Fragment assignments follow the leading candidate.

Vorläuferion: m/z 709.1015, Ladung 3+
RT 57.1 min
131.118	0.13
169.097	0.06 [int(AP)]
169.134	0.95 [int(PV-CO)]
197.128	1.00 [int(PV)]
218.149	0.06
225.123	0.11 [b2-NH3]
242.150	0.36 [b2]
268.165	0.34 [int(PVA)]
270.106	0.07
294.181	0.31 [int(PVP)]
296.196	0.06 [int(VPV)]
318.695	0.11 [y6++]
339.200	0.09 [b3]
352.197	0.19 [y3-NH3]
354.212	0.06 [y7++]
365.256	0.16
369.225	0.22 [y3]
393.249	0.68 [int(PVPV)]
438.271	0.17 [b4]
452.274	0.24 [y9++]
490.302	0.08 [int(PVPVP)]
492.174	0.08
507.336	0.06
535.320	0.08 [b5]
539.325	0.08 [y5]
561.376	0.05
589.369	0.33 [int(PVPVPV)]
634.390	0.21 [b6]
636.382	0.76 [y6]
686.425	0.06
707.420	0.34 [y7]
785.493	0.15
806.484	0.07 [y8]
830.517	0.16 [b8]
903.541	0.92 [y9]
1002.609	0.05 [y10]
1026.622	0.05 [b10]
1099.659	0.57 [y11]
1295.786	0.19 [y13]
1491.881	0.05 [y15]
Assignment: LQPVPVPVPVPVPVAPAVPPR
Probability: 0.99
Theoretical neutral mass: 2124.2823 Da | Mass error: +0.2 ppm | Explained intensity: 92% | Backbone bonds with an ion: 14 of 20 | Order taken from the database: L1-Q2, P7-V8, P9-V10, A17-V18, P19-R21

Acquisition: Experimental condition: run type: standard. Fragment ions were generated by HCD. These are synthetic peptides, not a digest.